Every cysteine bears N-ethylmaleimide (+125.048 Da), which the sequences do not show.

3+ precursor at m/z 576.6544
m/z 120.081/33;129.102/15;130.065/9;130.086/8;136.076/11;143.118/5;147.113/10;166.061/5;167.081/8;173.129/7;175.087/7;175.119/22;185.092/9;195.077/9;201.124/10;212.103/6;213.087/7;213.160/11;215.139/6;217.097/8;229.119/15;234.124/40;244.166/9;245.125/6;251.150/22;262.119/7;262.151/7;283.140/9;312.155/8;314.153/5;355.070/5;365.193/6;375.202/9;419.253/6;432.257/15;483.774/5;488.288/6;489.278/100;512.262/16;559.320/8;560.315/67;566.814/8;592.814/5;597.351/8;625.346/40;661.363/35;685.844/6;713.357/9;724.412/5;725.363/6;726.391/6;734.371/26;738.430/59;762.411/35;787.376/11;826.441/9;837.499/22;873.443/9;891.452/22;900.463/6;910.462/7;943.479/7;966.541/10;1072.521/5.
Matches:
- LHNFLIVETTAGGISR [0.99]
Modifications: none
Precursor error: +2.7 ppm
Explained intensity: 70%
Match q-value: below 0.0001
Species: Drosophila melanogaster
Measured neutral mass: 1726.941 Da
Fragment annotation:
489.28,y5
560.32,y6
738.43,b6
234.12,internal NF-CO
625.35,b5
661.36,y7
762.41,y8
120.08,imm. F
891.45,y9
251.15,b2
837.50,b7
175.12,y1
512.26,b4
432.26,y4
229.12,internal VE
213.16,internal IV
966.54,b8
201.12,internal IS
375.20,internal NFL
873.44,y9-H2O
597.35,a5
262.12,internal NF
173.13,internal IS-CO
262.15,y2
245.13,y2-NH3
365.19,b3
419.25,b7^2+
488.29,internal NFLI
483.77,b8^2+

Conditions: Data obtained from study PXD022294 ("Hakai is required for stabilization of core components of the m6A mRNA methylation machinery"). Sample: Drosophila melanogaster. Experimental condition: strain: S2R+; material: cells; genotype: control knockdown (lacZ dsRNA). Proteins were cut into peptides with trypsin. For these measurements the instrument was Q Exactive Plus and fragmentation was done by HCD.